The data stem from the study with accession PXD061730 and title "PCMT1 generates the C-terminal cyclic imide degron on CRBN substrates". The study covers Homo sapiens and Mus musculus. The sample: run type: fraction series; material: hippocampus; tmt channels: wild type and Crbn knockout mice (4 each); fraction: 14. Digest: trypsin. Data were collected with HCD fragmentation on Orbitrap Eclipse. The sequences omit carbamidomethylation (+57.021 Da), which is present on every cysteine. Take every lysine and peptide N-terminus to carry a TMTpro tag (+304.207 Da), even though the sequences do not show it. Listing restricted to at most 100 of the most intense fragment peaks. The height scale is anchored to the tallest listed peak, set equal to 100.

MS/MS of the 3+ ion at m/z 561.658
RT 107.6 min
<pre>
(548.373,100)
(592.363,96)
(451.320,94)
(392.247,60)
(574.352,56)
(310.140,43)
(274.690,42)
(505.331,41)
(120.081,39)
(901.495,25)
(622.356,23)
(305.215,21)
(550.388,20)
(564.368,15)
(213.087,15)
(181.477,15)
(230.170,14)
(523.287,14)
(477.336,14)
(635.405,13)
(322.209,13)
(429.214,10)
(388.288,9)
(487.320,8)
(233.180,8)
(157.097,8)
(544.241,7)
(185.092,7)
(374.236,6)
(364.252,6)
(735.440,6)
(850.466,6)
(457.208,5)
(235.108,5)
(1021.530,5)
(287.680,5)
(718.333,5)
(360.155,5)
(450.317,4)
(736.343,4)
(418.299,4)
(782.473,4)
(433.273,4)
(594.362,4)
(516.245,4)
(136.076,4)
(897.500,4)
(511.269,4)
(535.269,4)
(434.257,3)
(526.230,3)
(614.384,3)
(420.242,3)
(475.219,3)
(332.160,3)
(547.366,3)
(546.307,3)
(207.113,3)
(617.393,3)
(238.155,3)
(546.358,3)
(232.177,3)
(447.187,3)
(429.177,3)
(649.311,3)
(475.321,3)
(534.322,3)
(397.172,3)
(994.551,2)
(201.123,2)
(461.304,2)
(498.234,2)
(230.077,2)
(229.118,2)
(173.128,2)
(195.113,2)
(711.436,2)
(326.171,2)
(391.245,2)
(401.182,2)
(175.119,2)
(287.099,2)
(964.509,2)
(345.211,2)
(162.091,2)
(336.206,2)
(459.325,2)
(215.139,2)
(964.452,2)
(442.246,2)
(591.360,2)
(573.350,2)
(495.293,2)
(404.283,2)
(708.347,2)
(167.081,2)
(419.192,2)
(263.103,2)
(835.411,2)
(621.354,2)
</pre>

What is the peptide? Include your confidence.
SISPPDFSPK
Estimated confidence: 0.99
Also possible: none found

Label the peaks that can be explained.
451.32 (y1); 548.37 (y2); 274.69 (y2²⁺); 635.41 (y3); 782.47 (y4); 897.50 (y5); 994.55 (y6); 546.31 (y7²⁺); 392.25 (b1); 505.33 (b2); 592.36 (b3); 901.50 (b6); 617.39 (y3-H2O); 487.32 (b2-H2O); 574.35 (b3-H2O); 364.25 (a1); 477.34 (a2); 564.37 (a3); 157.10 (int SP-CO); 167.08 (int SP-H2O); 173.13 (int IS-CO); 185.09 (int SP); 195.11 (int PP); 201.12 (int IS); 207.11 (int FS-CO); 213.09 (int PD); 235.11 (int FS); 263.10 (int DF); 310.14 (int PPD); 332.16 (int FSP); 360.16 (int PDF); 397.17 (int SPPD); 447.19 (int PDFS); 457.21 (int PPDF); 544.24 (int PPDFS); 120.08 (immonium F); 305.22 (whole tag)

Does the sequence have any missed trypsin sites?
Missed sites: 0.